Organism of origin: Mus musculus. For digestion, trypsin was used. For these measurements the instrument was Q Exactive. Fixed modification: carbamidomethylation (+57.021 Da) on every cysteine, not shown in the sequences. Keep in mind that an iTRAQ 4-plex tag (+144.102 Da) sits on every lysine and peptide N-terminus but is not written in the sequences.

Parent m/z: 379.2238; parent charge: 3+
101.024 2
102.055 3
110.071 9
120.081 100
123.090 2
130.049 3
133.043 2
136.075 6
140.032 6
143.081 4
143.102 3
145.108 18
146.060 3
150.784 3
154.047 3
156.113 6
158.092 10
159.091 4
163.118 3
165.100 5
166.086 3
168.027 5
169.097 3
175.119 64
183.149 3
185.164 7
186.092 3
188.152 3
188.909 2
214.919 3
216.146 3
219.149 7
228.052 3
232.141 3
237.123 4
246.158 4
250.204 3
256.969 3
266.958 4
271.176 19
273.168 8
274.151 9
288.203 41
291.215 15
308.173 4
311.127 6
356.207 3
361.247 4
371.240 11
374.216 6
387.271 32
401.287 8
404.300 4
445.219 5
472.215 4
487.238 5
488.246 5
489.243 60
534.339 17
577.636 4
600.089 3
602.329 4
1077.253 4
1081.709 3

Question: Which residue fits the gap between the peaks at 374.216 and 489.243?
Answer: The difference is 115.027, which corresponds to aspartate (D), residue mass 115.027.

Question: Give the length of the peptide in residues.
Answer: Length: 8 residues.

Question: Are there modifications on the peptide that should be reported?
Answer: No, none.

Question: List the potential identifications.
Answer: QTDLFVLR
Conf.: 99%

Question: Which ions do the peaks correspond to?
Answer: 120.081 is Imm-F | 145.108 is intact tag | 158.092 is y1-NH3 | 175.119 is y1 | 271.176 is y2-NH3 | 273.168 is b1 | 288.203 is y2 | 356.207 is b2-H2O | 374.216 is b2 | 387.271 is y3 | 472.215 is b3-NH3 | 489.243 is b3 | 534.339 is y4 | 602.329 is b4